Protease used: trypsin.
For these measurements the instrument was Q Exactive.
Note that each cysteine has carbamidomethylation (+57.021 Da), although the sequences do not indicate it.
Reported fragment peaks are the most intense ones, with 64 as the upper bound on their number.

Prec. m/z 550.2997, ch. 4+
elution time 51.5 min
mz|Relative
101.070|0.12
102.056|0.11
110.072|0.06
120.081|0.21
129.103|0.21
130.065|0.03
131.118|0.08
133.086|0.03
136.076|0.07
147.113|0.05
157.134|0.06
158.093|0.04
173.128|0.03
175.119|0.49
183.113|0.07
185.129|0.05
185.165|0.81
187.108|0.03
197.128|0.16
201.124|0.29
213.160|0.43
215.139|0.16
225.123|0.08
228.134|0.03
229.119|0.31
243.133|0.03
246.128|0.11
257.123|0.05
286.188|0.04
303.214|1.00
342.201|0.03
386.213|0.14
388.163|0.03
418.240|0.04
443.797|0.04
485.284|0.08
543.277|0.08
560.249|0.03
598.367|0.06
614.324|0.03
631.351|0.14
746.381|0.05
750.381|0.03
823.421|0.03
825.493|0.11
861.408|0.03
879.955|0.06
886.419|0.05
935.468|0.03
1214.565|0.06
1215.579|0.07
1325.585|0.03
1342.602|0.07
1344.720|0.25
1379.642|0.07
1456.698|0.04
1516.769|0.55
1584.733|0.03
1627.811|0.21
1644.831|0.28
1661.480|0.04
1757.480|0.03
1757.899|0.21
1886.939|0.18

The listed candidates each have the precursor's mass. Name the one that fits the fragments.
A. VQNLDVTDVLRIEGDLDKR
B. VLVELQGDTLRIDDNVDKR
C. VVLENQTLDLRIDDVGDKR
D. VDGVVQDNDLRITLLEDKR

Best fit: B
The counts of b and y ions that match are 4 for A, 12 for B, 5 for C and 3 for D.

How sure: 99%
Peak assignments:
175.119	y1
303.214	y2
418.240	y3
631.351	y5
746.381	y6
861.408	y7
1344.720	y11
1516.769	y13
1644.831	y14
1757.899	y15
1886.939	y16
213.160	b2
158.093	y1-NH3
286.188	y2-NH3
614.324	y5-NH3
750.381	y13-NH3++
1627.811	y14-NH3
935.468	y16-NH3++
185.165	a2
197.128	TL-H2O internal
201.124	VE-CO internal
215.139	TL internal
225.123	EL-H2O internal
229.119	VE internal
243.133	EL internal
342.201	LVE internal
101.070	imm. Q
102.056	imm. E
Looks chimeric with: CLNLLVPGGR, charge 2, m/z 549.81; its peaks: y4 386.213, b3 388.163, y5 485.284, y6 598.367, y8 825.493